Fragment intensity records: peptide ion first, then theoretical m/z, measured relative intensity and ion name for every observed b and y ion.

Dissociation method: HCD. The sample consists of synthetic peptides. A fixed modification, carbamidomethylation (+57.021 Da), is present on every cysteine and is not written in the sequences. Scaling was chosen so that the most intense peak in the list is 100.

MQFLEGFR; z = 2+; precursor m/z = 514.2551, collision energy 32
175.12 6 y_1
260.11 41 b_2
311.17 1 y_5++
322.19 1 y_2
379.21 21 y_3
407.17 9 b_3
508.25 22 y_4
621.34 29 y_5
768.40 100 y_6
896.46 11 y_7

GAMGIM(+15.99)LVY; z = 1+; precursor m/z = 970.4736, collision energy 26
281.15 2 y_2
317.13 8 b_4
430.21 13 b_5
541.27 22 y_4
577.25 38 b_6
654.35 2 y_5
690.33 64 b_7
711.37 1 y_6
789.40 100 b_8
842.42 9 y_7

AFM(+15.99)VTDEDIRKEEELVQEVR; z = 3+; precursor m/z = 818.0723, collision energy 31
175.12 6 y_1
219.11 26 b_2
274.19 4 y_2
366.15 29 b_3
465.22 4 b_4
531.29 5 y_4
566.26 2 b_5
630.36 7 y_5
707.89 6 y_11++
726.35 2 b_12++
743.44 4 y_6
764.43 43 y_12++
821.94 9 y_13++
872.48 4 y_7
886.46 23 y_14++
943.98 40 y_15++
994.50 100 y_16++
1001.53 4 y_8
1044.03 83 y_17++
1117.55 28 y_18++
1130.57 4 y_9

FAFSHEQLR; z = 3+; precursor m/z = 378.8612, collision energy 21
175.12 3 y_1
219.11 15 b_2
288.20 2 y_2
341.69 28 y_5++
385.20 30 y_6++
416.26 5 y_3
458.74 97 y_7++
494.25 100 y_8++
545.30 12 y_4
682.36 6 y_5
769.40 8 y_6